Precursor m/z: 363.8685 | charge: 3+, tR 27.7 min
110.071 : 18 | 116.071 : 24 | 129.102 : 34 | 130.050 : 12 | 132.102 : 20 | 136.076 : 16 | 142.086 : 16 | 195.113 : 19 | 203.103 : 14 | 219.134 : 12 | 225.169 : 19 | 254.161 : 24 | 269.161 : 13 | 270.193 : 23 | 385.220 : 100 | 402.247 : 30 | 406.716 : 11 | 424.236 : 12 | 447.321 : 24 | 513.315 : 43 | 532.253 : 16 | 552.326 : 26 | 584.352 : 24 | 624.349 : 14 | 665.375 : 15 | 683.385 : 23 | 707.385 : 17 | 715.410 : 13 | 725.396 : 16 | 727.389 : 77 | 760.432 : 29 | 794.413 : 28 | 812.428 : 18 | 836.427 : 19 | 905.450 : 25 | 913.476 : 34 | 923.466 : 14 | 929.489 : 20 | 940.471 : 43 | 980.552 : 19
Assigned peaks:
ion	m/z
y1	132.102
y2	219.134
b2	270.193
b3	385.220
b4	513.315
b6-18	725.396
Suggested sequence: RLDKTEQSL
Match probability: 0.99
Mods: none; Monoisotopic mass: 1088.5826 Da; Precursor error: +1.0 ppm; Matched intensity: 22%; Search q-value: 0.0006; Protein match: Leucine zipper protein 1 (LUZP1, Q86V48); Position in protein: 171-179; Measured neutral mass: 1088.584 Da; Order taken from the database: R1-L2, T5-Q7

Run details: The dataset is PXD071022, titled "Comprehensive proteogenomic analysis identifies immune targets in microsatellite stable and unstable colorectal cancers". The sample material stems from Homo sapiens. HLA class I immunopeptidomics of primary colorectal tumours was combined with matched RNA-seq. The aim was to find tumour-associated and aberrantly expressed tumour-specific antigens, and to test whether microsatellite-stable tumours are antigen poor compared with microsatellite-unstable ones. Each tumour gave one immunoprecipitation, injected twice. Sample conditions: material: primary tumor tissue (colon); clinical group: mucinous adenocarcinoma; extract: HLA class I peptides (W6/32 immunoprecipitation). Protease digestion: not performed. Instrument of acquisition: Orbitrap Ascend.